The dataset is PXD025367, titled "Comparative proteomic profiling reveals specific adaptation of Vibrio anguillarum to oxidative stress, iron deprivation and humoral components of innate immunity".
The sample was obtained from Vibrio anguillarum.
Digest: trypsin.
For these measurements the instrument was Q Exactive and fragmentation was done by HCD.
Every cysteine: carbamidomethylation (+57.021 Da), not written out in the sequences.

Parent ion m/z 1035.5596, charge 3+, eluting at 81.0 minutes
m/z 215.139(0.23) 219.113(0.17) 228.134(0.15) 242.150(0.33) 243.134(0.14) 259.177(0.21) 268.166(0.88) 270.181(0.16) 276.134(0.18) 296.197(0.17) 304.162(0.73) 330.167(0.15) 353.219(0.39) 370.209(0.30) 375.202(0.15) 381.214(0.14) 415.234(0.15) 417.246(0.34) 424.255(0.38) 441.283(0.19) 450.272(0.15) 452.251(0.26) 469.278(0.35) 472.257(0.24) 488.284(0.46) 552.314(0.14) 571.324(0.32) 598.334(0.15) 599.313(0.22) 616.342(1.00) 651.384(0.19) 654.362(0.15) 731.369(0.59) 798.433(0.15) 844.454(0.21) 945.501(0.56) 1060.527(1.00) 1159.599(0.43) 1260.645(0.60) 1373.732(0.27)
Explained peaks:
304.16,y2 +ER
417.25,y3 +I
488.28,y4 +A
616.34,y5 +Q
731.37,y6 +D
844.45,y7 +I
945.50,y8 +T
1060.53,y9 +D
1159.60,y10 +V
1260.65,y11 +T
1373.73,y12 +L
242.15,b3 +GLA
370.21,b4 +Q
469.28,b5 +V
798.43,b8 +SLE
598.33,y5-H2O
599.31,y5-NH3
452.25,b5-NH3
651.38,b7-H2O
441.28,a5
215.14,int LT
219.11,int AF
228.13,int QV
243.13,int LE
268.17,int PVA
270.18,int GVL
276.13,int AFG
330.17,int SLE
375.20,int VAFG
415.23,int PVAF
472.26,int PVAFG
571.32,int PVAFGV
Ranked matches:
1. GLAQVSLEYSLPVAFGVLTVDTIDQAIER [0.99]
Molecular formula: C140H226N34O45
Monoisotopic mass: 3103.6441 Da
Matched intensity: 87%
Backbone bonds with an ion: 15 of 28
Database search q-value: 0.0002